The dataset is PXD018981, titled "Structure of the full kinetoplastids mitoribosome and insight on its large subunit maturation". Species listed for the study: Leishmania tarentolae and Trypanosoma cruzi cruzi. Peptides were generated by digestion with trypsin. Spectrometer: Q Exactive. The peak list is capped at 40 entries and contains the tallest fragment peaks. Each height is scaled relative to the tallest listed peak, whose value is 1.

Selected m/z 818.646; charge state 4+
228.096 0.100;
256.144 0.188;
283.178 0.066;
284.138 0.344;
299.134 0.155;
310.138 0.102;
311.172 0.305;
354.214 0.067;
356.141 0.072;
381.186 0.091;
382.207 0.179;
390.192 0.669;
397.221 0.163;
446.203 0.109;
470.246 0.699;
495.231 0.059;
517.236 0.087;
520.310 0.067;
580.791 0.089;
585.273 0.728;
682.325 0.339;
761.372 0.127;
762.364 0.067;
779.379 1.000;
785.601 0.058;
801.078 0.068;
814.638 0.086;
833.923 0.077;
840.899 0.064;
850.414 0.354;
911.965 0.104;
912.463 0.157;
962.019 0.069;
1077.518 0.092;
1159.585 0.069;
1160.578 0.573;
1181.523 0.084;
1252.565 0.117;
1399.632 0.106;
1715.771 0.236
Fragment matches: 470.25 -> y4+, 585.27 -> y5+, 682.33 -> y6+, 779.38 -> y7+, 390.19 -> y7++, 850.41 -> y8+, 1160.58 -> y11+, 580.79 -> y11++, 1715.77 -> b14+, 761.37 -> y7-H2O+, 381.19 -> y7-H2O++, 833.92 -> y15-H2O++, 228.10 -> b3-H2O+, 299.13 -> b4-H2O+, 446.20 -> b5-H2O+, 517.24 -> b6-H2O+, 256.14 -> internal-PW-CO, 284.14 -> internal-PW, 310.14 -> internal-PPD, 311.17 -> internal-PNV, 382.21 -> internal-PNVA, 397.22 -> internal-PWL, 495.23 -> internal-HTQQ
Best match: GTSAFAWQWWHTQQPWLPNVAPPDHTGR [90%]
Elemental formula: C153H207N43O39; Share of listed intensity explained: 83%; Bond coverage: 7 of 27; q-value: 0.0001; Observed mass: 3270.555 Da